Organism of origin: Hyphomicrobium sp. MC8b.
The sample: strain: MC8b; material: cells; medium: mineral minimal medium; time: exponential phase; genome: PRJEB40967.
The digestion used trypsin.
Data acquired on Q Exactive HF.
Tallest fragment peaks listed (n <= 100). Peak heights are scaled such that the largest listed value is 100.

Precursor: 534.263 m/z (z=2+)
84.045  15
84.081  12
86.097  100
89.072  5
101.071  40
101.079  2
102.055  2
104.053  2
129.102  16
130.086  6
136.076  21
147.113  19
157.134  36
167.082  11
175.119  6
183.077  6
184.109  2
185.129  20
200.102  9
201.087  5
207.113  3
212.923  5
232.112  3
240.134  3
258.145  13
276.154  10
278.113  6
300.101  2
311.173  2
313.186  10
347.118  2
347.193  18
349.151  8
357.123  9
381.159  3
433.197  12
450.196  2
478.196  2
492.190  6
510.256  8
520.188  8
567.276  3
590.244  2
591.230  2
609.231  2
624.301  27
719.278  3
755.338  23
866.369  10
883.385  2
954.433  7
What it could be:
- IAQMGGYAEK, very strong, 99%
Modifications: none
Monoisotopic mass: 1066.5117 Da
Explained intensity: 84%
Cleavages seen: 9 of 9
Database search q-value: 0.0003
Neutral mass: 1066.511 Da
Stretches of unproven order: none
Fragment ions: E-H2O immonium = 84.045; K-NH3 immonium = 84.081; L/I immonium = 86.097; Q immonium = 101.071; E immonium = 102.055; M immonium = 104.053; y1-H2O = 129.102; y1-NH3 = 130.086; Y immonium = 136.076; y1 = 147.113; a2 = 157.134; int. AE-H2O = 183.077; b2 = 185.129; int. AQ = 200.102; int. AE = 201.087; y2-H2O = 258.145; y2 = 276.154; int. GGY = 278.113; b3 = 313.186; y3 = 347.193; int. GGYA = 349.151; y8-H2O 2+ = 433.197; y4 = 510.256; y5 = 567.276; y6 = 624.301; y7 = 755.338; y8-NH3 = 866.369; y9 = 954.433